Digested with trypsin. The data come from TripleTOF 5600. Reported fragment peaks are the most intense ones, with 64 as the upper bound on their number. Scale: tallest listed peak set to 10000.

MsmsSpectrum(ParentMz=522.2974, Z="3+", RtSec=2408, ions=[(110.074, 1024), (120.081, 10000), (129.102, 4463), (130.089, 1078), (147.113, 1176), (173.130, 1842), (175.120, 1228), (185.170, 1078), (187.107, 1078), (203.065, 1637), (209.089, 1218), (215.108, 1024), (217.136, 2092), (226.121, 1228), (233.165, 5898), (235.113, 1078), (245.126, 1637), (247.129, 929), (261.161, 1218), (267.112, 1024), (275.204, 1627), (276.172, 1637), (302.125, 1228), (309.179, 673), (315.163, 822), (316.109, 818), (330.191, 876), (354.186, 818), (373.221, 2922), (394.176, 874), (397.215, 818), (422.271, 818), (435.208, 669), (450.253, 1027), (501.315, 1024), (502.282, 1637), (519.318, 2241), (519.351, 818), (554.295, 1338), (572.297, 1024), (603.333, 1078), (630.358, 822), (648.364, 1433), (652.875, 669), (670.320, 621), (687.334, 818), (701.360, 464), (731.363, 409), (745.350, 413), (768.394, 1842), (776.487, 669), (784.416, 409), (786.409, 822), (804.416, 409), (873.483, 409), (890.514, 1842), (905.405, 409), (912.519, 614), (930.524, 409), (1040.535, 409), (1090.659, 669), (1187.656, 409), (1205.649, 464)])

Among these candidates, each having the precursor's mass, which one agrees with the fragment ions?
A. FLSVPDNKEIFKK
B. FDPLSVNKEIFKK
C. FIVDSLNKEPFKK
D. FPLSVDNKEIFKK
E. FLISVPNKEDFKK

C, peptide FIVDSLNKEPFKK.

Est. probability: 99%
Matched peaks: imm F at 120.081 | y1-H2O at 129.102 | y1 at 147.113 | a2 at 233.165 | b2 at 261.161 | y2 at 275.204 | PFK internal at 373.221 | y3 at 422.271 | b8-H2O^2 at 450.253 | y4-H2O at 501.315 | b10^2 at 572.297 | y10^2 at 603.333 | y5-H2O at 630.358 | y5 at 648.364 | y11^2 at 652.875 | b12-NH3^2 at 701.360 | y7-NH3 at 873.483 | y7 at 890.514 | y10-H2O at 1187.656 | y10 at 1205.649